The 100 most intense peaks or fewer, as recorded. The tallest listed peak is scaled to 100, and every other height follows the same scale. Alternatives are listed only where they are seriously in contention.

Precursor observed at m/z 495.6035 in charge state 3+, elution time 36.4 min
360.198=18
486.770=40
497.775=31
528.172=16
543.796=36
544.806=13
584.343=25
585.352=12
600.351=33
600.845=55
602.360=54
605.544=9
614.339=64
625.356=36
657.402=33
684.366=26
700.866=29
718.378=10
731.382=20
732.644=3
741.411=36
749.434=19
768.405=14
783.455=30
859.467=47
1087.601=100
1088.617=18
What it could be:
#1 GEVLGGIEQVRAEK (prob. 90%)
Modifications: none | Elemental formula: C63H109N19O22 | Calculated mass: 1483.7995 Da | Error: -7.3 ppm | Cleavages seen: 5 of 13 | Order not fixed by the main ion series: G1-V3, E8-Q9, V10-K14
Peak identities:
486.770	y_8++
543.796	y_10++
584.343	y_5-H2O
585.352	y_5-H2O 13C
600.351	y_11++
602.360	y_5
859.467	y_7

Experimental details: Cleavage enzyme: trypsin. The mass spectrometer was timsTOF Pro.